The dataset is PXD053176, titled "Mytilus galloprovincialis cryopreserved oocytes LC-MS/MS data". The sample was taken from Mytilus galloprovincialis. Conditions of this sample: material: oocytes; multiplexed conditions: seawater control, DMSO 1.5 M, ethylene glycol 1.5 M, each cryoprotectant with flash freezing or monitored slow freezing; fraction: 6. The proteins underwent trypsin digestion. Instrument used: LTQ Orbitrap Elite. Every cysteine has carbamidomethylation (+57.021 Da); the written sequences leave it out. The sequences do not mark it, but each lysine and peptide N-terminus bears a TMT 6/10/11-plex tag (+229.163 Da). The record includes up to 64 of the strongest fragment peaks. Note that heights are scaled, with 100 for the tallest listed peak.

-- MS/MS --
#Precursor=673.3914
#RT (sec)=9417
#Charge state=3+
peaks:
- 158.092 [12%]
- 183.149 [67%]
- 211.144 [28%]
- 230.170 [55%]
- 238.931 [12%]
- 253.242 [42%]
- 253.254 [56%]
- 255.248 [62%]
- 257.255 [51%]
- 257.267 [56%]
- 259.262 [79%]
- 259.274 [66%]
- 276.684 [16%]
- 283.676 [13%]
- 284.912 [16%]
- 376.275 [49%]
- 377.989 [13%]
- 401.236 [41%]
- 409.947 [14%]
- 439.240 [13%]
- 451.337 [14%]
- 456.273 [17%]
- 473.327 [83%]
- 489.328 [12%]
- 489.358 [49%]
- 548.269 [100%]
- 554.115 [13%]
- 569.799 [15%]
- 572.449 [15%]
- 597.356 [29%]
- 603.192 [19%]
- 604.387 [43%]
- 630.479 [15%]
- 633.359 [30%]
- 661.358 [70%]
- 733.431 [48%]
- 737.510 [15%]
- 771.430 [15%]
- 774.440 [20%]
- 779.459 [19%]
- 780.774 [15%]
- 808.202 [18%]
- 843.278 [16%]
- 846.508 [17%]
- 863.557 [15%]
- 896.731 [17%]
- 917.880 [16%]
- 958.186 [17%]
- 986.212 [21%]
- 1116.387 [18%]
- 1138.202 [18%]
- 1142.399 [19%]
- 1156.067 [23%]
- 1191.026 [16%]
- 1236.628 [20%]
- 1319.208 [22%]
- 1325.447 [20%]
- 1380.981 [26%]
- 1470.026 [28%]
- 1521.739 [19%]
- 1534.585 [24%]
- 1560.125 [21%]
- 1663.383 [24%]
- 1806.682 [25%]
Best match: GNM[+15.9949]LLSTPILEDIK
Match confidence: confident
Calculated monoisotopic mass: 2017.1535 Da
Precursor error: -0.6 ppm
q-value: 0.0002
Stretches of unproven order: G1-N2, S6-I9
Annotated peaks:
| m/z | ion |
|---|---|
| 548.269 | b3 |
| 661.358 | b4 |
| 230.170 | tag ion |
| 376.275 | y1 |
| 489.358 | y2 |
| 733.431 | y4 |
| 604.387 | y3 |
| 401.236 | b2 |
| 633.359 | a4 |
| 597.356 | b4-CH4SO |
| 774.440 | b5 |
| 846.508 | y5 |